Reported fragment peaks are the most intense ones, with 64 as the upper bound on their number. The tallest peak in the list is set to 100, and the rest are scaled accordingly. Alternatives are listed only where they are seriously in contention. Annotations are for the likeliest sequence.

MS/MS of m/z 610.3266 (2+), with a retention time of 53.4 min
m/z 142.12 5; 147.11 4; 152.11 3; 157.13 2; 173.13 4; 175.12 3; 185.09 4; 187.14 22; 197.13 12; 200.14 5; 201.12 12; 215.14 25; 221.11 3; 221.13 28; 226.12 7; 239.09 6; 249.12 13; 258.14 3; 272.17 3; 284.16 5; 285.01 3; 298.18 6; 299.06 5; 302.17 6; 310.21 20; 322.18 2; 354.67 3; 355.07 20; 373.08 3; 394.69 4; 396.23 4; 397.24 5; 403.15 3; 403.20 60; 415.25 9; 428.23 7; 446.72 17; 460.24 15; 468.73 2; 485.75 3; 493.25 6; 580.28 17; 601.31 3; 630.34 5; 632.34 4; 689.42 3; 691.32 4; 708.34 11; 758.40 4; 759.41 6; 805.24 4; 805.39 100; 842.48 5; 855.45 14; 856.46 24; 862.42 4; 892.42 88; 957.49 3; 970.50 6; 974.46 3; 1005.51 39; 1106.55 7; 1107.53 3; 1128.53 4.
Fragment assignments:
y1 +R 175.12
y2 +F 322.18
y4 +GN 493.25
y5 +S 580.28
y6 +Q 708.34
y6(2+) 354.67
y7 +P 805.39
y7(2+) 403.20
y8 +S 892.42
y8(2+) 446.72
y9 +I 1005.51
y10 +T 1106.55
b2 +LT 215.14
b4 +IS 415.25
y6-NH3 691.32
y7-NH3(2+) 394.69
b2-H2O 197.13
b3-H2O 310.21
b4-H2O 397.24
a2 187.14
int IS-CO 173.13
int SP 185.09
int IS 201.12
int PQ 226.12
int TIS-H2O 284.16
int ISP 298.18
int TIS 302.17
Plausible peptides:
- LTISPQSGNFR - almost certain
Modified residues: none; Theoretical neutral mass: 1218.6357 Da; Error: +2.4 ppm; Bond coverage: 9 of 10; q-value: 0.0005; Protein match: Polyadenylate-binding protein-interacting protein 1 (PAIP1, Q9H074); Location: 229-239; Protein's organism: Homo sapiens; Order not shown by the fragments: G8-N9

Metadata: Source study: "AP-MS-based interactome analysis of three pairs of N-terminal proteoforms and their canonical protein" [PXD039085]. The sample was obtained from Homo sapiens. Sample details: strain: HEK293T; material: cells (anti-FLAG pull-down from lysate); treatment: bait PAIP1-FLAG canonical (full-length). The digesting enzyme was trypsin. Instrument = Q Exactive HF; fragmentation = HCD.